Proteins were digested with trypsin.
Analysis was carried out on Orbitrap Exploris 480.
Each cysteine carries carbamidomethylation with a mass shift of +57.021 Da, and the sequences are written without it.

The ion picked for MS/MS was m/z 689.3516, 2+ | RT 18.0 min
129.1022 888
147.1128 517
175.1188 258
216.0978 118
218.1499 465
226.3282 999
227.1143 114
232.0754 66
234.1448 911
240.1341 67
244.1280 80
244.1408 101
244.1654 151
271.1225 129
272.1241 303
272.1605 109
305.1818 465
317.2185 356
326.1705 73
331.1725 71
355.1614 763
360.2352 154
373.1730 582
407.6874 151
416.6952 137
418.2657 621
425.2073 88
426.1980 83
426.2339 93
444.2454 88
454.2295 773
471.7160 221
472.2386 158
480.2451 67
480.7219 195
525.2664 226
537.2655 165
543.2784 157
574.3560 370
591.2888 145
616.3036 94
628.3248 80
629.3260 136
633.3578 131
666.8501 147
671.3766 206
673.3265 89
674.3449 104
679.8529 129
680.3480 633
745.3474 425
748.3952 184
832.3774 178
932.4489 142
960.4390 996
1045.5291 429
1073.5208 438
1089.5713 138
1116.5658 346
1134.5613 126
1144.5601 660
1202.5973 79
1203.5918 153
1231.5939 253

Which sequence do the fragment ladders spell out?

The precursor has m/z 689.3516 and charge 2+, which gives a neutral mass of 1376.689 Da.

y series (read from the C-terminus; start 19.018, water plus a proton):
y1 147.1128: +128.0950 = K
y2 234.1448: +87.0320 = S
y3 305.1818: +71.0370 = A
y4 418.2657: +113.0839 = L/I
y6 633.3578: +215.0921 = a gap (could be N + T, or Q + S, in either order)
y? 1134.5613: +501.2035 = a gap that this step does not resolve
From the last y ion to the whole peptide (MH+): 243.13 = a gap (could be D + K, or R + S, in either order)

The b ladder begins at 1.007 (a proton) and is read from the N-terminus:
b2 244.1408: +243.1335 = a gap (could be D + K, or R + S, in either order)
b3 331.1725: +87.0317 = S
b? 616.3036: +285.1311 = a gap (could be E + R, or V + W, in either order)
b? 745.3474: +129.0438 = E
b? 832.3774: +87.0300 = S
b? 960.4390: +128.0616 = Q
b? 1073.5208: +113.0818 = L/I
b? 1144.5601: +71.0393 = A
b? 1231.5939: +87.0338 = S
From the last b ion to the whole peptide (MH+, less water): 128.09 = K

Sequence with mass gaps: [243.1335]S[285.1311]ESQLASK. Each L may be isoleucine.

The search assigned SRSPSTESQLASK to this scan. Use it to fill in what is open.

243.1335 = SR (calculated 243.133)
285.1311 = PST (calculated 285.132)
Whole peptide: calculated 1376.690 Da, measured 1376.689.

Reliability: 99%
Assigned peaks: 147.1128 -> y1 | 234.1448 -> y2 | 305.1818 -> y3 | 418.2657 -> y4 | 633.3578 -> y6 | 1134.5613 -> y11 | 244.1408 -> b2 | 331.1725 -> b3 | 616.3036 -> b6 | 745.3474 -> b7 | 373.1730 -> b7²⁺ | 832.3774 -> b8 | 416.6952 -> b8²⁺ | 960.4390 -> b9 | 480.7219 -> b9²⁺ | 1073.5208 -> b10 | 537.2655 -> b10²⁺ | 1144.5601 -> b11 | 1231.5939 -> b12 | 129.1022 -> y1-H2O | 227.1143 -> b2-NH3 | 407.6874 -> b8-H2O²⁺ | 471.7160 -> b9-H2O²⁺ | 932.4489 -> a9 | 1045.5291 -> a10 | 1116.5658 -> a11 | 1203.5918 -> a12 | 680.3480 -> p-H2O²⁺ | 216.0978 -> internal SQ | 272.1241 -> internal SPS | 272.1605 -> internal LAS